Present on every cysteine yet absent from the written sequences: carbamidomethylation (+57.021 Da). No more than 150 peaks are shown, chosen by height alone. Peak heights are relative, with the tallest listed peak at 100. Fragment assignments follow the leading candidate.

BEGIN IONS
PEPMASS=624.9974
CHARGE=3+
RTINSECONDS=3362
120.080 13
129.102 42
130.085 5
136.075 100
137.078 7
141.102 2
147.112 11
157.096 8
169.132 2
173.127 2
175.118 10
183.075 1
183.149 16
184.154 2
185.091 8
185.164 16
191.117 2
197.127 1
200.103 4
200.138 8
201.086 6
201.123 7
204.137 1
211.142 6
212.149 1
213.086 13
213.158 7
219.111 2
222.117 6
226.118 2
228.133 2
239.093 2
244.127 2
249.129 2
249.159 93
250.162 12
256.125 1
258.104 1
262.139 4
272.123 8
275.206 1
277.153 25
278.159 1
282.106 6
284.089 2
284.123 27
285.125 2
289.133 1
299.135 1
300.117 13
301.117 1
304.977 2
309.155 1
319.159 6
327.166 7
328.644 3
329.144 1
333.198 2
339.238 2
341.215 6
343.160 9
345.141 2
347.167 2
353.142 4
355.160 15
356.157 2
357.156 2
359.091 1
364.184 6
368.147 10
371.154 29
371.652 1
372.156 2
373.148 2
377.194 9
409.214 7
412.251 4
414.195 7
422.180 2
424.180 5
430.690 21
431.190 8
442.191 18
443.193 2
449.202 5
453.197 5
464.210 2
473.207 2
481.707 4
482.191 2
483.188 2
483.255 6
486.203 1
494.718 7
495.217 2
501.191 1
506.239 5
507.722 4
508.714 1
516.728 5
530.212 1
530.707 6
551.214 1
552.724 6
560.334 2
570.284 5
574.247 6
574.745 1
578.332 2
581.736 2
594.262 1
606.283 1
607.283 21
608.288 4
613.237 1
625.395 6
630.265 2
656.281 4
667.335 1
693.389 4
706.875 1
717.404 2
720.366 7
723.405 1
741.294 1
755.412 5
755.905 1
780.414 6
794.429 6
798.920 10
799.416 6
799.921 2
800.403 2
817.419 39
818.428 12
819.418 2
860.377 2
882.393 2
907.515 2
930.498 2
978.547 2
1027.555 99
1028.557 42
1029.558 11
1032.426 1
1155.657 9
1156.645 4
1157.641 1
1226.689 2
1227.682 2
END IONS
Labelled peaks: 136.08 is Imm-Y, 137.08 is Imm-Y 13C, 157.10 is int SP-CO, 173.13 is int IS-CO, 175.12 is y_1+, 183.08 is int EA-H2O, 183.15 is int PI-CO, 184.15 is int PI-CO 13C, 185.09 is int SP, 200.14 is int AK, 201.09 is int EA, 201.12 is int IS, 211.14 is int PI, 213.09 is int PD, 249.16 is a_2+, 250.16 is a_2+ 13C, 277.15 is b_2+, 278.16 is b_2+ 13C, 282.11 is int SPD-H2O, 284.12 is int PDA, 285.13 is int PDA 13C, 289.13 is y_2-NH3+, 300.12 is int SPD, 339.24 is int KPI, 355.16 is int PDAA, 364.18 is b_3+, 371.15 is int SPDA, 372.16 is int SPDA 13C, 377.19 is y_3+, 409.21 is y_7++, 483.26 is int PDAAK, 506.24 is y_4+, 578.33 is y_10++, 607.28 is y_5+, 608.29 is y_5+ 13C, 706.88 is y_13++, 720.37 is y_6+, 755.41 is y_14++, 798.92 is y_15++, 799.42 is y_15++ 13C, 799.92 is y_15++ 13C2, 800.40 is y_7-NH3+, 817.42 is y_7+, 818.43 is y_7+ 13C, 930.50 is y_8+, 1027.56 is y_9+, 1028.56 is y_9+ 13C, 1029.56 is y_9+ 13C2, 1155.66 is y_10+, 1226.69 is y_11+, 1227.68 is y_11+ 13C
Sequence: YISPDAAKPIPITEAMR (0.99)
Formula: C84H137N21O25S
Calculated monoisotopic mass: 1871.9815 Da
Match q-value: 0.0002
Measured neutral mass: 1871.970 Da

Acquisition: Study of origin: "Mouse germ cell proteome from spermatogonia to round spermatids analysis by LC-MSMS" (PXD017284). The analysed material came from Mus musculus. Recorded for this sample: material: male germ cells; fraction: fraction 4. Peptides were produced with trypsin as the protease. The spectra come from Q Exactive HF, and fragmentation was by HCD.